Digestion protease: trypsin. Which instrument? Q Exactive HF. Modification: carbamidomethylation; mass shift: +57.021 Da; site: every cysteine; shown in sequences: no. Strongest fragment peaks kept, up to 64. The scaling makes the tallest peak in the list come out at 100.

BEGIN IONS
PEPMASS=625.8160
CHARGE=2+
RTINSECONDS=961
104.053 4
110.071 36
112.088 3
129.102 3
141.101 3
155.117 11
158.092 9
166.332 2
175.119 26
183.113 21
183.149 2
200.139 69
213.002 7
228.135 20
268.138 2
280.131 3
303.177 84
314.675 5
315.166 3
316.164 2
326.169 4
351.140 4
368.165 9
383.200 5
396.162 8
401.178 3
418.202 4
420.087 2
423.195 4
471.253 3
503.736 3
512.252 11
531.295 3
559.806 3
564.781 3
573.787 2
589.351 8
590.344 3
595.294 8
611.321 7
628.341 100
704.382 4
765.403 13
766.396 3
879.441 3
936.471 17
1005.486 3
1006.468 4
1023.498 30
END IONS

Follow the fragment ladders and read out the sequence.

With m/z 625.8160 and charge 2+, the precursor has a neutral mass of 1249.617 Da.

The y ladder begins at 19.018 (water plus a proton) and is read from the C-terminus:
y1 175.119: +156.101 = R
y ion 303.177: +128.058 = possibly Q, or A + G
y ion 418.202: +115.025 = D
y ion 531.295: +113.093 = L/I
y ion 628.341: +97.046 = P
y ion 765.403: +137.062 = H
y ion 879.441: +114.038 = N
y ion 936.471: +57.030 = G
y ion 1023.498: +87.027 = S
How far from the last y ion to MH+? 227.13 = possibly A + R, or L/I + N, or Q + V

b-ion ladder, read starting at the N-terminus, from a single proton (1.007):
b2 228.135: +227.128 = possibly A + R, or L/I + N, or Q + V
b3 315.166: +87.031 = S
b ion 1005.486: +690.320 = residues not identified by this step
Gap from the last b ion to MH+ - H2O: 227.13 = possibly A + R, or L/I + N, or Q + V

From b 1005.486, y 303.177 and the neutral mass: 57.03 = G
From b 1005.486, y 175.119 and the neutral mass: 71.03 = A

So far the sequence reads <227.128>SGNHPLDGAR, with masses in place of the unread parts. L stands for leucine or isoleucine, which have the same mass.

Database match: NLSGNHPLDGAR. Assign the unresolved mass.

NL accounts for the 227.128 gap (calc. 227.127).
The peptide's calculated mass is 1249.616 Da.

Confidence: confident, 99%
Identified fragments: {"628.341": "y6", "303.177": "y3", "200.139": "a2", "110.071": "immonium H", "1023.498": "y10", "175.119": "y1", "228.135": "b2", "936.471": "y9", "765.403": "y7", "512.252": "y10++", "158.092": "y1-NH3", "396.162": "SGNH internal", "611.321": "y6-NH3", "383.200": "y7++", "314.675": "y6++", "418.202": "y4", "1006.468": "y10-NH3", "326.169": "PLD internal", "531.295": "y5", "112.088": "immonium R-NH3", "315.166": "b3", "503.736": "y10-NH3++", "401.178": "y4-NH3", "879.441": "y8", "1005.486": "b10"}